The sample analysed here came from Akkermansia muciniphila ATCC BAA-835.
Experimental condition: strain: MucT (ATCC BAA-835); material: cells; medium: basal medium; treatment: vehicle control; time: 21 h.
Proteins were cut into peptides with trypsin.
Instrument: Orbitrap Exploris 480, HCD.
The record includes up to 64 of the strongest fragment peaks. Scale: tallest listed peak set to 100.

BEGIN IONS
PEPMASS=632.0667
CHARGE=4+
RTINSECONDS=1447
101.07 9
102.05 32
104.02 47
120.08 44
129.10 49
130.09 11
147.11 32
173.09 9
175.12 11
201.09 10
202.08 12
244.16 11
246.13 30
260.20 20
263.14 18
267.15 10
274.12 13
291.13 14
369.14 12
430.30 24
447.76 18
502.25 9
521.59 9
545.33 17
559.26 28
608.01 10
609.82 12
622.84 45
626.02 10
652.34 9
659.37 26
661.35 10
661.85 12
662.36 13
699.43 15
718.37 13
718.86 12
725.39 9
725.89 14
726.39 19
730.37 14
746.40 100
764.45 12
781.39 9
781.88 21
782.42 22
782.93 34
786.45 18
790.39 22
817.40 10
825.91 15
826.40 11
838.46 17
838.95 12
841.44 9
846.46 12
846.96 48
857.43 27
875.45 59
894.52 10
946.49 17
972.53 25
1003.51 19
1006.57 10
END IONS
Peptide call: C[+71.0371]VERPGKVFFSNSGAESNDGLIK
Confidence in the match: moderate
Alternative assignments: none found
Assignments: 147.11 = y1, 260.20 = y2, 430.30 = y4, 545.33 = y5, 659.37 = y6, 746.40 = y7, 875.45 = y8, 946.49 = y9, 1003.51 = y10, 502.25 = y10^2, 274.12 = b2, 559.26 = b4, 841.44 = b7, 661.35 = b11^2, 718.37 = b12^2, 790.39 = b14^2, 825.91 = b15^2, 129.10 = y1-18, 130.09 = y1-17, 857.43 = y8-18, 652.34 = b11-18^2, 781.39 = b14-18^2, 781.88 = b14-17^2, 817.40 = b15-17^2, 246.13 = a2, 173.09 = internal-AE-28, 201.09 = internal-AE, 202.08 = internal-SN, 102.05 = immonium E, 120.08 = immonium F, 661.85 = b11^2 M+1, 662.36 = b11^2 M+2